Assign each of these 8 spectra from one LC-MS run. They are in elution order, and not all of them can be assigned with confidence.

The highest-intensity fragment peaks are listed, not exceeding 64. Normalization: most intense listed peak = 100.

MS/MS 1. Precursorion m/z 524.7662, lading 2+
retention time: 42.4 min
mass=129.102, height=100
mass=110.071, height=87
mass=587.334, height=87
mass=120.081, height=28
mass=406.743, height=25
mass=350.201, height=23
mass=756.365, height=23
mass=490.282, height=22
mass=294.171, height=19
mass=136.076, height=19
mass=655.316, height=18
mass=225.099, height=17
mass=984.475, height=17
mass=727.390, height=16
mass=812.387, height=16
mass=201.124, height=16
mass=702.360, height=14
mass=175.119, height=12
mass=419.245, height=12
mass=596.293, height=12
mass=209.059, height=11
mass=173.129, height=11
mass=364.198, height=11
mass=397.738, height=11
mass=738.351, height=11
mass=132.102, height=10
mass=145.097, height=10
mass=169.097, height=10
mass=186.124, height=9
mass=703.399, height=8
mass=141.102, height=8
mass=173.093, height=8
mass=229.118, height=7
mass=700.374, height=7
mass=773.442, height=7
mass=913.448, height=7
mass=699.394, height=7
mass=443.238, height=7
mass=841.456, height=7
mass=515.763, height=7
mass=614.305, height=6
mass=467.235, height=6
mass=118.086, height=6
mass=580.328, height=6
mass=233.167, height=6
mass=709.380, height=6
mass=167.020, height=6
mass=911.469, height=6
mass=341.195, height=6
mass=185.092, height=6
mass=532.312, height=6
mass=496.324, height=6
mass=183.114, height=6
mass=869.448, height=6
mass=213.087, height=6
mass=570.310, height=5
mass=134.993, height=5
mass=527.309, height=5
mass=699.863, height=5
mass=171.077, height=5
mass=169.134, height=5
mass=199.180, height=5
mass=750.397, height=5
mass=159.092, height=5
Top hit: HSGGKFILSC (prob. 0.95)
From protein: Platelet-activating factor acetylhydrolase IB subunit beta (PAFAH1B1, P43034)
Species: Homo sapiens
Ions assigned: y(2) (209.059), y(9) (911.469), b(2) (225.099), b(5) (467.235), b(6) (614.305), b(7) (727.390), b(7)(2+) (364.198), b(6)-18 (596.293), b(7)-18 (709.380), a(7) (699.394), precursor-18(2+) (515.763), imm. H (110.071), imm. F (120.081)

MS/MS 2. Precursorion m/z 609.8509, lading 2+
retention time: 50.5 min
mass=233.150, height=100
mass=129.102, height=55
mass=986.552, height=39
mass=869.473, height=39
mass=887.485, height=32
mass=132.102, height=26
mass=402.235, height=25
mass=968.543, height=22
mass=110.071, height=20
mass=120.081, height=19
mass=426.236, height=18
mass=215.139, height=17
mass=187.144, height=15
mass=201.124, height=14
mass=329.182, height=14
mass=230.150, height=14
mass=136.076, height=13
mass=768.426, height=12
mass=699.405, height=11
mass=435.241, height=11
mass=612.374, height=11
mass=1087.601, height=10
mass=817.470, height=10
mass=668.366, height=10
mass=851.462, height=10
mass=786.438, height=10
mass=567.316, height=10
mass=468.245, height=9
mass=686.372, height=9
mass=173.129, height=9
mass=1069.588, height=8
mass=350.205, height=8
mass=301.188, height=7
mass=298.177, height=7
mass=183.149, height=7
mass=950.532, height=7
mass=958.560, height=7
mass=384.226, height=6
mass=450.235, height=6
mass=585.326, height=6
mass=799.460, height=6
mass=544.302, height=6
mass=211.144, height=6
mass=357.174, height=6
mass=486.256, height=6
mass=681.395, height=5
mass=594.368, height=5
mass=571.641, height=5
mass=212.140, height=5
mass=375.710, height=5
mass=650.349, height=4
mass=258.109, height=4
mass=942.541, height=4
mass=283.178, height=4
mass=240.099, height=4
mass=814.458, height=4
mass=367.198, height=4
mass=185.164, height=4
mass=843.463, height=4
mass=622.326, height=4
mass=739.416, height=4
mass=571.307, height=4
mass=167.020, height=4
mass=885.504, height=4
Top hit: TKATPLSSTVTL (prob. 0.99)
From protein: Proliferating cell nuclear antigen (PCNA, P12004)
Species: Homo sapiens
Ions assigned: y(1) (132.102), y(2) (233.150), y(8) (817.470), b(2) (230.150), b(3) (301.188), b(4) (402.235), b(6) (612.374), b(7) (699.405), b(7)(2+) (350.205), b(8) (786.438), b(9) (887.485), b(10) (986.552), b(11) (1087.601), b(11)(2+) (544.302), y(2)-18 (215.139), y(8)-18 (799.460), b(2)-18 (212.140), b(3)-18 (283.178), b(4)-18 (384.226), b(6)-17(2+) (298.177), b(7)-18 (681.395), b(8)-18 (768.426), b(9)-18 (869.473), b(9)-18(2+) (435.241), b(10)-18 (968.543), b(11)-18 (1069.588), a(10) (958.560), int. LS-28 (173.129), int. PL-28 (183.149), int. LS (201.124), int. PL (211.144), int. PLSST (486.256), int. PLSSTV (585.326)

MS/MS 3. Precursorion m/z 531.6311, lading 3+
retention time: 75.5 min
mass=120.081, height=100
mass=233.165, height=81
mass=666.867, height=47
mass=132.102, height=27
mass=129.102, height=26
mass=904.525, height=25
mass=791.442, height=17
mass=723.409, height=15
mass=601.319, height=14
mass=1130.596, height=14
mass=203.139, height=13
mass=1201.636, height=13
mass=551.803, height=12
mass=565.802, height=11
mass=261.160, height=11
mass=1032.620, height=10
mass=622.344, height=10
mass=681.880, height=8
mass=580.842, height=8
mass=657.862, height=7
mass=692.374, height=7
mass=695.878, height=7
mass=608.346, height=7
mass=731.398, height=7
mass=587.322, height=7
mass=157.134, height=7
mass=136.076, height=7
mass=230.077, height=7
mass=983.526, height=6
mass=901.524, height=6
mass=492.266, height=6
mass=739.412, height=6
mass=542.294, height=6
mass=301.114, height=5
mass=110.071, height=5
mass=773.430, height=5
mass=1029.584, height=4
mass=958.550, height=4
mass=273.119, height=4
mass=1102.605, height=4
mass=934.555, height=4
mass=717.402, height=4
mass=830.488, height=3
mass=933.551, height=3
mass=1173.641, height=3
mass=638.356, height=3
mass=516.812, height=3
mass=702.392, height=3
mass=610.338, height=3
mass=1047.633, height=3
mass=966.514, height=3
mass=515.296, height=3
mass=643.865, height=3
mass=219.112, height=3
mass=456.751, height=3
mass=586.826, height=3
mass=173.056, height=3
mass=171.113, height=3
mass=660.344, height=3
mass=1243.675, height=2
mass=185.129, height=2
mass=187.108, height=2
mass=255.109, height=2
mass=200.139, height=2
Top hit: FIGDGAKLVRDAFAL (prob. 0.99)
From protein: 26S proteasome regulatory subunit 6A (PSMC3, P17980)
Species: Homo sapiens
Ions assigned: y(1) (132.102), y(2) (203.139), y(6) (692.374), y(7) (791.442), y(8) (904.525), y(9) (1032.620), y(9)(2+) (516.812), y(11)(2+) (580.842), y(12)(2+) (638.356), y(13)(2+) (666.867), y(14)(2+) (723.409), b(2) (261.160), b(11)(2+) (586.826), b(12) (1243.675), b(12)(2+) (622.344), b(13)(2+) (695.878), b(14)(2+) (731.398), y(2)-18 (185.129), y(7)-18 (773.430), y(13)-18(2+) (657.862), a(2) (233.165), int. IG (171.113), int. GD (173.056), int. AK (200.139), int. AF (219.112), int. GDG (230.077), int. GDGA (301.114), imm. F (120.081)

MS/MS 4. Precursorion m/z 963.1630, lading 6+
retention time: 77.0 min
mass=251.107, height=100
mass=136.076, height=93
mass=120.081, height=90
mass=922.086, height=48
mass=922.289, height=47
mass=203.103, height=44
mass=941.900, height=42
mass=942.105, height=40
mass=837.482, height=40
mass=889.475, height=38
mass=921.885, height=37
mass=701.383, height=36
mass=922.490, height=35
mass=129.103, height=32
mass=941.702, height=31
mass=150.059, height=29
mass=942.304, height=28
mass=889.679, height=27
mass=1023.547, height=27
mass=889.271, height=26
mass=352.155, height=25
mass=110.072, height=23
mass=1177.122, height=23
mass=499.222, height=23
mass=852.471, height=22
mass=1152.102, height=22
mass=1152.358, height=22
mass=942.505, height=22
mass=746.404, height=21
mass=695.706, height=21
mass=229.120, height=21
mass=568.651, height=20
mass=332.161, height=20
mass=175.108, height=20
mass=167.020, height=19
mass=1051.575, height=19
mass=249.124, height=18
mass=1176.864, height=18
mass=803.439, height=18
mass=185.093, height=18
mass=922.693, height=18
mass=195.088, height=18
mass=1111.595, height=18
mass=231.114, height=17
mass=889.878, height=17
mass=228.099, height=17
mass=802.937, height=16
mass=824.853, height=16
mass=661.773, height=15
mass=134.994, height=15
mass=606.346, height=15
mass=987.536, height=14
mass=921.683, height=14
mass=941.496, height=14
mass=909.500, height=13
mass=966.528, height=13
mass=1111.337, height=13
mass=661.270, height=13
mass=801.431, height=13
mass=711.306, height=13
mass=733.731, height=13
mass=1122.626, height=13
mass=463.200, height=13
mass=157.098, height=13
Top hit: not identified

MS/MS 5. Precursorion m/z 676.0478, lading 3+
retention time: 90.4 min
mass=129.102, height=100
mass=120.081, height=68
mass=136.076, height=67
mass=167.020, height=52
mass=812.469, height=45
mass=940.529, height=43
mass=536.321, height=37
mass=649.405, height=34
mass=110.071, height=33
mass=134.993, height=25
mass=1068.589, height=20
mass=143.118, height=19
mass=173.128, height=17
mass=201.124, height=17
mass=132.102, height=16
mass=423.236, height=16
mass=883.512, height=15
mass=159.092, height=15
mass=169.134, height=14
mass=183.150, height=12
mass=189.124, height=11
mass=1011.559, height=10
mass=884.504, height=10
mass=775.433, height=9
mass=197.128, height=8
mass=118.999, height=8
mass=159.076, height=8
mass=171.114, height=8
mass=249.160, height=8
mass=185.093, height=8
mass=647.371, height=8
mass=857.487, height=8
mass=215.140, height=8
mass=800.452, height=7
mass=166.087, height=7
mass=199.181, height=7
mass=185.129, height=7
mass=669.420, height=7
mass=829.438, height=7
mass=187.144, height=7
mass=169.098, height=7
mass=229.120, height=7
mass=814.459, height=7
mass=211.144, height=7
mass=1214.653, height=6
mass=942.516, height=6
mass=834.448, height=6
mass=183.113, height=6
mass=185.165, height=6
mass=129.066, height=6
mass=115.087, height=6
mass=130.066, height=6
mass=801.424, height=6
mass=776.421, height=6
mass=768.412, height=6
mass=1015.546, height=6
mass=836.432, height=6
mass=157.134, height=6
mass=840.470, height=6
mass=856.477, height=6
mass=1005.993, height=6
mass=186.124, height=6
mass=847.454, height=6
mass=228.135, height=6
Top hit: GLKSIIGMGTGAGAYILTRF (prob. 0.90)
From protein: Protein NDRG1 (NDRG1, Q92597)
Species: Homo sapiens
Ions assigned: y(1) (166.087), y(3) (423.236), y(4) (536.321), y(5) (649.405), y(6) (812.469), y(7) (883.512), y(8) (940.529), y(9) (1011.559), y(10) (1068.589), b(2) (171.114), b(9) (857.487), b(14) (1214.653), b(9)-17 (840.470), a(2) (143.118), int. GA (129.066), int. GT (159.076), int. SI-28 (173.128), int. SI-18 (183.113), int. LT-28 (187.144), int. LT-18 (197.128), int. SI (201.124), int. LT (215.140), imm. F (120.081), imm. Y (136.076)

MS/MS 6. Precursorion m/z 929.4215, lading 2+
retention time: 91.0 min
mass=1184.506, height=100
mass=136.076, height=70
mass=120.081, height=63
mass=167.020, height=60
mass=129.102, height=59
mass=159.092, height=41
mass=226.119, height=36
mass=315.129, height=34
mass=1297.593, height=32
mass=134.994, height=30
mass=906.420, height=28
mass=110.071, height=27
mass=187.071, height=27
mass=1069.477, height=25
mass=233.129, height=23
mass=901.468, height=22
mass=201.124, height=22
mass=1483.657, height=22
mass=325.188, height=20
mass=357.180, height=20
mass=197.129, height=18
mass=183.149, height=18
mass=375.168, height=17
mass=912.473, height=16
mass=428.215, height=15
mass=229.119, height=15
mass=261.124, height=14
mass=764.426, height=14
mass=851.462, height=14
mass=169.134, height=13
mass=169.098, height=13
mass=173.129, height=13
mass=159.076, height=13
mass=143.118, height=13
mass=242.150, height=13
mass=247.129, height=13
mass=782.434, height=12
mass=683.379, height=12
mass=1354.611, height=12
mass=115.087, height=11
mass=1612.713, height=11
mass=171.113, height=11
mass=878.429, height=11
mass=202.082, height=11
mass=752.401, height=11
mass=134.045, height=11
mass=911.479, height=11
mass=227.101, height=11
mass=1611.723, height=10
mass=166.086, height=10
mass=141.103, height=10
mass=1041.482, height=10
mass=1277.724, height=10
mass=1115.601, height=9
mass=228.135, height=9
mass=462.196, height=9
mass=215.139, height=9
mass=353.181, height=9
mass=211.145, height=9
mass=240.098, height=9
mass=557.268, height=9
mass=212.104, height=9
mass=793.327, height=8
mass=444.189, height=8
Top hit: [Acetyl]-MDFSRNLYDIGEQLD (prob. 0.99)
From protein: Caspase-8 (CASP8, Q14790)
Species: Homo sapiens
Ions assigned: y(1) (134.045), y(2) (247.129), b(6) (793.327), b(7) (906.420), b(8) (1069.477), b(9) (1184.506), b(10) (1297.593), b(11) (1354.611), b(12) (1483.657), b(13) (1611.723), y(2)-18 (229.119), y(3)-18 (357.180), a(8) (1041.482), int. GEQ (315.129), int. IGEQ (428.215), imm. F (120.081), imm. Y (136.076), b(13) 13C (1612.713)

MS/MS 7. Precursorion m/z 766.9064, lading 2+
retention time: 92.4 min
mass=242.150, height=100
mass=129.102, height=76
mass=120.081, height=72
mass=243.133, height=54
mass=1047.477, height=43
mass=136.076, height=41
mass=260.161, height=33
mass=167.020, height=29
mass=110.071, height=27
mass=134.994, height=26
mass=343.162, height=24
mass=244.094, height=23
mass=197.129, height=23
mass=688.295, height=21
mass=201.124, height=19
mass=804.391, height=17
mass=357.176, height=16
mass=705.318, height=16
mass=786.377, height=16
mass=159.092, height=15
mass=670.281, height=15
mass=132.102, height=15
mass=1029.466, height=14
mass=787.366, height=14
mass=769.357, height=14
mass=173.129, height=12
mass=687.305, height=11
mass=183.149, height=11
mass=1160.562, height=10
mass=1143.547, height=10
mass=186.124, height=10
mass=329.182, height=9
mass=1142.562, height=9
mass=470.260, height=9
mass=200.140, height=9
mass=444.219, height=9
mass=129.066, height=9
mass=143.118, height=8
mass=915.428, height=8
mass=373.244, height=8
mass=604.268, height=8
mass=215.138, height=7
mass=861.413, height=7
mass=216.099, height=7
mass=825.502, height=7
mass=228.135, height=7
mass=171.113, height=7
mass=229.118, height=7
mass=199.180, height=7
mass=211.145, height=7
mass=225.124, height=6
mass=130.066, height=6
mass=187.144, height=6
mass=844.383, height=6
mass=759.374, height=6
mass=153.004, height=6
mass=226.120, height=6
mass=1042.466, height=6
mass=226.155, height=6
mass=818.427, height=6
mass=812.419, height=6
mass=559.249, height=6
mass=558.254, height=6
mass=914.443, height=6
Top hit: QDVFNTVGADIIQL (prob. 0.90)
From protein: Dynamin-1-like protein (DNM1L, O00429)
Species: Homo sapiens
Ions assigned: y(1) (132.102), y(2) (260.161), y(3) (373.244), b(2) (244.094), b(3) (343.162), b(6) (705.318), b(7) (804.391), b(8) (861.413), b(10) (1047.477), b(11) (1160.562), y(2)-18 (242.150), y(2)-17 (243.133), b(6)-18 (687.305), b(6)-17 (688.295), b(7)-18 (786.377), b(7)-17 (787.366), b(8)-17 (844.383), b(9)-18 (914.443), b(9)-17 (915.428), b(10)-18 (1029.466), a(2) (216.099), int. GA (129.066), int. TV-28 (173.129), int. TV (201.124), int. VGA (228.135), int. DI (229.118), int. TVGA (329.182), int. GADI (357.176), int. DIIQ (470.260), imm. F (120.081)

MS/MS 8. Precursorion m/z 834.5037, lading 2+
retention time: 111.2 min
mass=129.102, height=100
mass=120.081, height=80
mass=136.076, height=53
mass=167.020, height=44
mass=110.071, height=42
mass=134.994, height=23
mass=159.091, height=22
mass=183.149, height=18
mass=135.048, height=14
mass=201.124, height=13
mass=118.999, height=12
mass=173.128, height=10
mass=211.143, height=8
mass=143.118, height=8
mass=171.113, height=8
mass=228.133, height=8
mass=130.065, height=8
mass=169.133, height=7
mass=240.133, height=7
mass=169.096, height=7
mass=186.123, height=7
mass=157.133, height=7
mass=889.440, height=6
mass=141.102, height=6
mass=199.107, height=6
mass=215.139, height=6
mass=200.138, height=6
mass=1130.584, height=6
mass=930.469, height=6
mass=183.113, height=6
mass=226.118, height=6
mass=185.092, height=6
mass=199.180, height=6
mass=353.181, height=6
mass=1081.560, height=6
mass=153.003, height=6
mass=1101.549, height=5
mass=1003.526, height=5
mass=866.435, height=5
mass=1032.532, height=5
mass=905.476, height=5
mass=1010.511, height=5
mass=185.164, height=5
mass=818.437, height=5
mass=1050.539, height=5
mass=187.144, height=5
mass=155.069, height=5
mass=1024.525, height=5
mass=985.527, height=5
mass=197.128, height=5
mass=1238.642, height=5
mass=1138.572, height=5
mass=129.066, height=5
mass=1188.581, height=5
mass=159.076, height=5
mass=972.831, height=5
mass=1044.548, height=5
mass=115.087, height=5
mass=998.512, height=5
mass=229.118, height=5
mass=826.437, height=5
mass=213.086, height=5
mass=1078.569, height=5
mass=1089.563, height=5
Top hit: no peptide assigned

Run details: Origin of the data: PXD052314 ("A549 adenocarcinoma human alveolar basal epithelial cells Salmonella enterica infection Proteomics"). The study's record names Escherichia coli and Homo sapiens. Conditions of this sample: strain: A549; material: cells. Which protease was used? None; the peptides were measured undigested. Instrument: Orbitrap Exploris 480 (fragmentation by HCD).